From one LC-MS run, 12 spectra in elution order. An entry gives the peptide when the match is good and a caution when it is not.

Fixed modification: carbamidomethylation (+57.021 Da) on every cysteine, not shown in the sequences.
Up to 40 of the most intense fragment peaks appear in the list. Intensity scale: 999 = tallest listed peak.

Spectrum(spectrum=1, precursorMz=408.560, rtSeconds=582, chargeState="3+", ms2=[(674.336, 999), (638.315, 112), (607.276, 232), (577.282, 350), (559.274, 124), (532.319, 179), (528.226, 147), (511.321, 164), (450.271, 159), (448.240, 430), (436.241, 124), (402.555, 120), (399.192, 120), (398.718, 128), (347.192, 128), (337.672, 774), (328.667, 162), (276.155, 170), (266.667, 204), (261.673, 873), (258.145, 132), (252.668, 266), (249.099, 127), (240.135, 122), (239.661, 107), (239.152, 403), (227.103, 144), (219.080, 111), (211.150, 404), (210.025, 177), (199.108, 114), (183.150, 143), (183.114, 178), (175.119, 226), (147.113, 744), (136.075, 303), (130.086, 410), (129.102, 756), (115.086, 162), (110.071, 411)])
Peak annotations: nothing assigned
Peptide call: unknown
Precursor neutral mass: 1222.658 Da

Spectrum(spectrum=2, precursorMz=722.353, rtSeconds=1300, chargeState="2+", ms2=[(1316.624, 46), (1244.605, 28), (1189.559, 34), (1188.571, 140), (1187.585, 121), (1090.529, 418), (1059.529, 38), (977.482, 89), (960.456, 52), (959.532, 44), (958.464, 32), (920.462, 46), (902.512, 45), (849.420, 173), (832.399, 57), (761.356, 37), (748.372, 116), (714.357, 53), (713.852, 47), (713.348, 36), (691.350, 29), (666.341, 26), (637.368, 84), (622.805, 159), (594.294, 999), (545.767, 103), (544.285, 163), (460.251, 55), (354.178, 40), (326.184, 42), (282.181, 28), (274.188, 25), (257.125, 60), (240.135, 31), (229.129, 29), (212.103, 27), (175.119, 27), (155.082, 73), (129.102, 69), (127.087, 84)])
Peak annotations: nothing assigned
Peptide call: unknown
Precursor neutral mass: 1442.691 Da
Seems to contain ions of: KQEVQAWDGEVR, charge 2, m/z 722.86; its peaks: 175.119: y_1 | 274.188: y_2 | 460.251: y_4 | 761.356: y_6 | 832.399: y_7 | 960.456: y_8 | 1059.529: y_9 | 1188.571: y_10 | 1316.624: y_11

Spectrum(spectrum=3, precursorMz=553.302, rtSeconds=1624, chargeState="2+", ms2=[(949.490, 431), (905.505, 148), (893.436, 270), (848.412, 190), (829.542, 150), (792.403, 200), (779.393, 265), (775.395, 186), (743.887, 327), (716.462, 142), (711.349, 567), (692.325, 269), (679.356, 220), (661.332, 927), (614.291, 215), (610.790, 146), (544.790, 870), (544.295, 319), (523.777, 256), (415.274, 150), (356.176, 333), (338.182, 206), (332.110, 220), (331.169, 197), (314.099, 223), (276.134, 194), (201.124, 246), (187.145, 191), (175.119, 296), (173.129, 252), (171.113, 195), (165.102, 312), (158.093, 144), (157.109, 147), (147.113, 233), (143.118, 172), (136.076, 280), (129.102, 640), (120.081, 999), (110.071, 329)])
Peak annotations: 175.119: y_1 +R | 949.490: y_9 | 775.395: b_7 | 157.109: y_1-H2O | 158.093: y_1-NH3 | 544.295: prec-H2O^2 | 544.790: prec-NH3^2 | 136.076: imm(Y)
Peptide call: RPYGLGMVGR
Probability correct: 0.80
Alternatives: something unlisted (0.20)
Precursor neutral mass: 1104.589 Da

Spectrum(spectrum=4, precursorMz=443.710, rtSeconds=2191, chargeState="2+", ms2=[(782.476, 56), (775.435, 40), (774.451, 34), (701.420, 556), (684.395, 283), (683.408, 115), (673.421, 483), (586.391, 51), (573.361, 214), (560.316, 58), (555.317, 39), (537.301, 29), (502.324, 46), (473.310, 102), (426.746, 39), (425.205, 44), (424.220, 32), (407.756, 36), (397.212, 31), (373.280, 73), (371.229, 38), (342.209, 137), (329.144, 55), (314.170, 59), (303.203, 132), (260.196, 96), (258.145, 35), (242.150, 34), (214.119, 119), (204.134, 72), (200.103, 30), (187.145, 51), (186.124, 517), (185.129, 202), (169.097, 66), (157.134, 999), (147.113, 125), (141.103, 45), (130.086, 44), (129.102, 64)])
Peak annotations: nothing assigned
Peptide call: no confident match
Precursor neutral mass: 885.405 Da
Seems to contain ions of: NVSIGIVGK, charge 2, m/z 443.77; its peaks: 147.113: y_1 | 204.134: y_2 | 214.119: b_2 | 303.203: y_3 | 473.310: y_5 | 586.391: y_6 | 673.421: y_7 | 683.408: b_7

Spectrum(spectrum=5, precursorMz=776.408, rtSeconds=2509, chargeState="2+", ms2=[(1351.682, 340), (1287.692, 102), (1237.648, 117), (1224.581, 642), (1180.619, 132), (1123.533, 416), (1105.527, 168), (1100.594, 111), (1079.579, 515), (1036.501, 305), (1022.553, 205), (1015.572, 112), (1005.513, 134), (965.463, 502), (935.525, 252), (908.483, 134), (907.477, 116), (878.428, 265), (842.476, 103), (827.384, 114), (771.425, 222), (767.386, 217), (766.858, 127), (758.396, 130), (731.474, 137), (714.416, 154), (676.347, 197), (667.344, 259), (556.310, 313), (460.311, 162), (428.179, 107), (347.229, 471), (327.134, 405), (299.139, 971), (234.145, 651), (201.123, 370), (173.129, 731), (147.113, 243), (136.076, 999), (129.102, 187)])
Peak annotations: nothing assigned
Peptide call: no confident match
Precursor neutral mass: 1550.801 Da
Seems to contain ions of: YYTSASGDEMVSLK, charge 2, m/z 775.86; its peaks: 147.113: y_1 | 327.134: b_2 | 347.229: y_3 | 428.179: b_3 | 878.428: y_8 | 965.463: y_9 | 1036.501: y_10 | 1123.533: y_11 | 1224.581: y_12

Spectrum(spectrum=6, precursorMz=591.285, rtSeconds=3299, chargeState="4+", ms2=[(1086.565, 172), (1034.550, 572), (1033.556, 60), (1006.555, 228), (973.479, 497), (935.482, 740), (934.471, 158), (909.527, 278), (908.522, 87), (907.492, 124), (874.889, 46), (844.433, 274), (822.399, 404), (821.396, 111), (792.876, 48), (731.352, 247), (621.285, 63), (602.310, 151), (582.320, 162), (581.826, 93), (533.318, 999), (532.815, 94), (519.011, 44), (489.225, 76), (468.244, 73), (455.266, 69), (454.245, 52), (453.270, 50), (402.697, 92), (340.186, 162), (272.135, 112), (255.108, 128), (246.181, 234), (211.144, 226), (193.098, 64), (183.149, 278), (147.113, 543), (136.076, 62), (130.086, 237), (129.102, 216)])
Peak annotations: nothing assigned
Peptide call: no confident match
Precursor neutral mass: 2361.111 Da

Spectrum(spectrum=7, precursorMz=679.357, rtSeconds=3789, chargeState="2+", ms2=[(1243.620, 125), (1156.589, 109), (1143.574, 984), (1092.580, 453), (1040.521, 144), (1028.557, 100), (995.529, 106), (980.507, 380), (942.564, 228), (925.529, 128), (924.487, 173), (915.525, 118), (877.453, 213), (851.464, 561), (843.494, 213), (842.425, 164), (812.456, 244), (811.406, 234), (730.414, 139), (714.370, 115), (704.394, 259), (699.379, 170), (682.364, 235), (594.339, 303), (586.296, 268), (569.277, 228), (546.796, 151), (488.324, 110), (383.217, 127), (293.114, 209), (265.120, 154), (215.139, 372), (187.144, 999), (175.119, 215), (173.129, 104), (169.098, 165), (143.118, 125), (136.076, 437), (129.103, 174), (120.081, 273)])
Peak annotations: 175.119: y_1 +R | 488.324: y_4 +TVI | 704.394: y_6 +TD | 851.464: y_7 +F | 980.507: y_8 +E | 1143.574: y_9 +Y | 215.139: b_2 +TI | 187.144: a_2 | 265.120: internal-YE-CO | 293.114: internal-YE | 120.081: imm(F) | 136.076: imm(Y)
Peptide call: TIYEFTDTVIR
Probability correct: 0.95
Precursor neutral mass: 1356.699 Da

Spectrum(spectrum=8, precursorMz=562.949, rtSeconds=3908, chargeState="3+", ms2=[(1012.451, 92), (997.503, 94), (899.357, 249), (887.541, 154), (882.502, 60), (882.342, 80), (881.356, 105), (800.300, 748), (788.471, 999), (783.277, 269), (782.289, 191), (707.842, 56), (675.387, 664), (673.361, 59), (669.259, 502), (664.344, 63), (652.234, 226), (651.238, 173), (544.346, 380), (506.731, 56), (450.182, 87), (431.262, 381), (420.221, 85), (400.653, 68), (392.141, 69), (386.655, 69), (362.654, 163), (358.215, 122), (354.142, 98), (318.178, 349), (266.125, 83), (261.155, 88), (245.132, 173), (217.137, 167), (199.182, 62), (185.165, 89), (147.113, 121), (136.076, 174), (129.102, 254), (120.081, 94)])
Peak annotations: nothing assigned
Peptide call: no peptide assigned
Precursor neutral mass: 1685.825 Da

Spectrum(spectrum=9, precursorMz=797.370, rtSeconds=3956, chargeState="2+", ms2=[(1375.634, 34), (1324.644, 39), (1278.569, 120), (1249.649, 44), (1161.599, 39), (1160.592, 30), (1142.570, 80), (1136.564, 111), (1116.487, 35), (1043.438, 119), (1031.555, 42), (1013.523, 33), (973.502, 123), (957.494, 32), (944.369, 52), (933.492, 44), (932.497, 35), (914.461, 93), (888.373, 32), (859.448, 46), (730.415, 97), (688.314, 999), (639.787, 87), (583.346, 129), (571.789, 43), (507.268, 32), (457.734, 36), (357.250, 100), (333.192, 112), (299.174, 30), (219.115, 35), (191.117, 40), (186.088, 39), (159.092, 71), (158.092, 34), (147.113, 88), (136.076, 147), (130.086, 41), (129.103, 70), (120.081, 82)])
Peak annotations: nothing assigned
Peptide call: unidentified
Precursor neutral mass: 1592.725 Da
Seems to contain ions of: NALKQETEVELYNEFPEPIK, charge 3, m/z 797.74; its peaks: 147.113: y_1 | 186.088: b_2 | 299.174: b_3 | 357.250: y_3 | 583.346: y_5 | 730.415: y_6 | 914.461: b_8 | 973.502: y_8 | 1013.523: b_9 | 1136.564: y_9 | 1142.570: b_10 | 1249.649: y_10

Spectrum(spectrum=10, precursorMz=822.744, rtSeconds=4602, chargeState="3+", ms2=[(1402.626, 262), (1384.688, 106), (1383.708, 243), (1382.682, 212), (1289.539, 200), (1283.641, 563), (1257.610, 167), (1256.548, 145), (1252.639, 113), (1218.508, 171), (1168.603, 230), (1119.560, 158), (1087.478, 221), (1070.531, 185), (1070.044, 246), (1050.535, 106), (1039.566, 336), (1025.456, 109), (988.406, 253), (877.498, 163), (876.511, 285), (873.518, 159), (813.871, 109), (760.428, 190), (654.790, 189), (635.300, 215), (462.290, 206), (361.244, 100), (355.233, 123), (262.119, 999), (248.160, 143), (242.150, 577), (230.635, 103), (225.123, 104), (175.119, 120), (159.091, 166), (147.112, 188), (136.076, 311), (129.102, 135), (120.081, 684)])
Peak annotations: nothing assigned
Peptide call: no confident match
Precursor neutral mass: 2465.210 Da

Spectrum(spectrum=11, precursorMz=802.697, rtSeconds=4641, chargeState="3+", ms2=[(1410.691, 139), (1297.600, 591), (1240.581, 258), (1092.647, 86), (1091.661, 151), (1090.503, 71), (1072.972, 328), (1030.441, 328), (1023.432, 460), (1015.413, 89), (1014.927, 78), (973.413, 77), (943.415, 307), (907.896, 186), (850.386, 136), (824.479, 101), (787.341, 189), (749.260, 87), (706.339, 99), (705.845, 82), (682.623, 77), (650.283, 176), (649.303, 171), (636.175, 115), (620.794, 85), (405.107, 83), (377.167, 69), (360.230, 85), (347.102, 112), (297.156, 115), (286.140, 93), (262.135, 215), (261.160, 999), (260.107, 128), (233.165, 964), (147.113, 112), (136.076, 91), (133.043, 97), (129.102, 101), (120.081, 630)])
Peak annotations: nothing assigned
Peptide call: no peptide assigned
Precursor neutral mass: 2405.069 Da

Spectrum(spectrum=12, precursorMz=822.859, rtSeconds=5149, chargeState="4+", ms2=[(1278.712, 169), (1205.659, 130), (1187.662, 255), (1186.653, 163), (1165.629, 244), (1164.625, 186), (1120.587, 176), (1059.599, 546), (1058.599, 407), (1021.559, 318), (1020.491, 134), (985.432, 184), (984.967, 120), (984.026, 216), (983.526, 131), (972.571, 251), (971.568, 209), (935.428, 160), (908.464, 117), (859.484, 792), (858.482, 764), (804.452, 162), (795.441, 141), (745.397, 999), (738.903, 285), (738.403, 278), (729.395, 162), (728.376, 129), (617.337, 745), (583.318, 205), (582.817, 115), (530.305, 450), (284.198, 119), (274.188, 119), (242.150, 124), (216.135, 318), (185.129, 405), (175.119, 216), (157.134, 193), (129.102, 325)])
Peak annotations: nothing assigned
Peptide call: no peptide assigned
Precursor neutral mass: 3287.407 Da

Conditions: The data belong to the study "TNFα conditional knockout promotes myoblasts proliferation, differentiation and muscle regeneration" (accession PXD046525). The biological source of the sample is Mus musculus. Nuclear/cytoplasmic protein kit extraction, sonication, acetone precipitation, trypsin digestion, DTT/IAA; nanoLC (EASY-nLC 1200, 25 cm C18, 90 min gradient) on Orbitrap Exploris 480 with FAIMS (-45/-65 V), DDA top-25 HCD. Recorded for this sample: material: primary myoblasts; genotype: floxed control (Tnf flox); time: 2 days differentiation; extract: cytoplasmic protein fraction. Proteolysis was carried out with trypsin. MS2 spectra: HCD, acquired on Orbitrap Exploris 480.